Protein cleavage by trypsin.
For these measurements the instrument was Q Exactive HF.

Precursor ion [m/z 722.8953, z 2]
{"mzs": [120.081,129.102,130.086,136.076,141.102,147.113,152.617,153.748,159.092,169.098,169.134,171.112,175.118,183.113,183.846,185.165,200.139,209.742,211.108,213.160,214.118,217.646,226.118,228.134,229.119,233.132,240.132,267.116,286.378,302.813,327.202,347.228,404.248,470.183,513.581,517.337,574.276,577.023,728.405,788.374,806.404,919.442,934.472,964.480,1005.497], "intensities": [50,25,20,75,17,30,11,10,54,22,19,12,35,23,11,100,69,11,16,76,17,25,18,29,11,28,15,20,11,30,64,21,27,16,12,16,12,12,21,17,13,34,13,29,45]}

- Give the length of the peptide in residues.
  Residue count: 13.

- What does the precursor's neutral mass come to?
  Neutral mass: 1443.776 Da; formula: (m/z − 1.00728) × 2.

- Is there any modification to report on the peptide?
  Yes. Present: carbamidomethylation on C8.

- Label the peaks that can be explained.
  [(185.165, "a2"), (213.160, "b2"), (327.202, "b3"), (1005.497, "y9"), (147.113, "y1"), (404.248, "y4"), (129.102, "y1-H2O"), (347.228, "y3"), (130.086, "y1-NH3"), (517.337, "y5"), (806.404, "y7"), (934.472, "y8")]

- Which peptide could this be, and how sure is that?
  LVNIAQEC[+57.0215]IGSLK, probability 99%

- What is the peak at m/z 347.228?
  The peak at m/z 347.228 is the ion y3, which here means the last 3 residues (SLK), charge 1+.